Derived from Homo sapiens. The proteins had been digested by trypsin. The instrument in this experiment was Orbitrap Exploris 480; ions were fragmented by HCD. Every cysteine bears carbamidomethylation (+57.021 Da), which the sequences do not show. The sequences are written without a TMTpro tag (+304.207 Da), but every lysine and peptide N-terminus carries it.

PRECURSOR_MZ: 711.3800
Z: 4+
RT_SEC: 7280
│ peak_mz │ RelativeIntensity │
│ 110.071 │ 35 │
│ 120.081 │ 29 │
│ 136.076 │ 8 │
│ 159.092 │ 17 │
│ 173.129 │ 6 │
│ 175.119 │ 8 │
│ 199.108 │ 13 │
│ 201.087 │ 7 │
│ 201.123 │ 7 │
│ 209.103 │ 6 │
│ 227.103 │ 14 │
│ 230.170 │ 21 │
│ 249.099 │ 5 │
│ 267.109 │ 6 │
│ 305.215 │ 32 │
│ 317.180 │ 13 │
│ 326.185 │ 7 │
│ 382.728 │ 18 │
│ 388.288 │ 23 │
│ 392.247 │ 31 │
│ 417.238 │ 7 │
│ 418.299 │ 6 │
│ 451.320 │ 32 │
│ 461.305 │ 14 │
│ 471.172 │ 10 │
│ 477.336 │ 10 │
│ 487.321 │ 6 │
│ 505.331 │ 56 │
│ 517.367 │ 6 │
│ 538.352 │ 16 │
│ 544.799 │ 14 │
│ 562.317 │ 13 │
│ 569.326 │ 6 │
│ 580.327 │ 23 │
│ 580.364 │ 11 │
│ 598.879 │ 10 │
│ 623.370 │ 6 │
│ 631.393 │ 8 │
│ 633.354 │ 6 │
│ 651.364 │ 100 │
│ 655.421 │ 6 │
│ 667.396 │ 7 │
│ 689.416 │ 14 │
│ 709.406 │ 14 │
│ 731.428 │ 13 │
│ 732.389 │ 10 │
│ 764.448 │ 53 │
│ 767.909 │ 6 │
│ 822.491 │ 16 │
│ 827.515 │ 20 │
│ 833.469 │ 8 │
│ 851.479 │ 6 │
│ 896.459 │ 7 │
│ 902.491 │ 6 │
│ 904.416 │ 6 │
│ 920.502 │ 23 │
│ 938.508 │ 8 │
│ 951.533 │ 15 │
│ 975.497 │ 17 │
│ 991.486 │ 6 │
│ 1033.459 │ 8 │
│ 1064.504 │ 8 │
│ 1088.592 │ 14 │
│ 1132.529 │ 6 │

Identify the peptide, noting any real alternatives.
1) SSTAISSIAADGEFLHELEEK, 99%

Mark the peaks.
451.320 → y1
580.364 → y2
709.406 → y3
822.491 → y4
951.533 → y5
1088.592 → y6
544.799 → y6++
767.909 → y10++
896.459 → y13++
392.247 → b1
580.327 → b3
651.364 → b4
764.448 → b5
851.479 → b6
938.508 → b7
562.317 → b3-H2O
633.354 → b4-H2O
833.469 → b6-H2O
920.502 → b7-H2O
623.370 → a4
173.129 → internal IS-CO
201.123 → internal IS
249.099 → internal HE-H2O
267.109 → internal HE
110.071 → imm H
120.081 → imm F
305.215 → whole tag
Probably co-isolated: TYYMSGGLQPVPIVFR [z=3] - y1 175.119, b2 569.326, y5 631.393, b3 732.389, y7 827.515, b7 1064.504